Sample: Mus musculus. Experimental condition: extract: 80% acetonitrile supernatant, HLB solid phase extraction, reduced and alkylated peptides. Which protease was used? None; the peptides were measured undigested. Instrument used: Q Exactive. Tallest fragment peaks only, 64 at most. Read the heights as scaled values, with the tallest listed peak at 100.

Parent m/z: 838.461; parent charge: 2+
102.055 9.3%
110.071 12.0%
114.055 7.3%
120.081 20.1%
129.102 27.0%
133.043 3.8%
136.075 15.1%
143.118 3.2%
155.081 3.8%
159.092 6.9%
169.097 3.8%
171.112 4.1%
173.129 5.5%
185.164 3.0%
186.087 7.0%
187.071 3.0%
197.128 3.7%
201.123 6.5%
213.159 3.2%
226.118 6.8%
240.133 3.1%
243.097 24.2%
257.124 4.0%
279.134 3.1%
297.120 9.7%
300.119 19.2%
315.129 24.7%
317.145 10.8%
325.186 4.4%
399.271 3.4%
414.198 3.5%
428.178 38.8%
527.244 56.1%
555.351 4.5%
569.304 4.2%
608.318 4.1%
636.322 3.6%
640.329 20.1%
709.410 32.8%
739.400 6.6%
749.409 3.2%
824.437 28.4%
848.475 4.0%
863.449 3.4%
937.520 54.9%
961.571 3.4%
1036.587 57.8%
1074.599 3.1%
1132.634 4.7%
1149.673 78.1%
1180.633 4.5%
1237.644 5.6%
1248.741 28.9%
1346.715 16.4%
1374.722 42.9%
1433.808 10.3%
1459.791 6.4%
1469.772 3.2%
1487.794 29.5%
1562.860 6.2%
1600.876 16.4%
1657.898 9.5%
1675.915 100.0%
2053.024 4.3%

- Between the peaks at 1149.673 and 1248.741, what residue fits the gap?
  Taking the difference yields 99.068, in agreement with valine (V), residue mass 99.068.

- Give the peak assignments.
  709.410 y_7+; 824.437 y_8+ +D; 937.520 y_9+ +L; 1036.587 y_10+ +V; 1149.673 y_11+ +L; 1248.741 y_12+ +V; 1433.808 y_14+ +GQ; 1562.860 y_15+ +E; 114.055 b_1+ +(ac)-A; 243.097 b_2+ +E; 300.119 b_3+ +G; 428.178 b_4+ +Q; 527.244 b_5+ +V; 640.329 b_6+ +L; 739.400 b_7+ +V; 1180.633 b_11+; 1237.644 b_12+ +G; 1374.722 b_13+ +H; 1487.794 b_14+ +L; 1600.876 b_15+ +L; 171.112 y_2-H2O+; 1469.772 b_14-H2O+; 1346.715 a_13+; 1459.791 a_14+; 1675.915 precursor+; 185.164 int(VL-CO); 186.087 int(GQ); 187.071 int(EG); 213.159 int(VL); 297.120 int(EGQ-H2O); 315.129 int(EGQ); 414.198 int(EGQV); 102.055 Imm-E; 110.071 Imm-H

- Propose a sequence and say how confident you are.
  (ac)-AEGQVLVLDGRGHLLG (confidence 99%)

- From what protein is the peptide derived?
  Large ribosomal subunit protein uL13 (Rpl13a, P19253), residues 2 to 17.

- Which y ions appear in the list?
  y7, y8, y9, y10, y11, y12, y14 and y15.

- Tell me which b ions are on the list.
  b1, b2, b3, b4, b5, b6, b7, b11, b12, b13, b14 and b15.

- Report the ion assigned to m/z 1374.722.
  That peak, m/z 1374.722, is b_13+: the first 13 residues (AEGQVLVLDGRGH), charge 1+.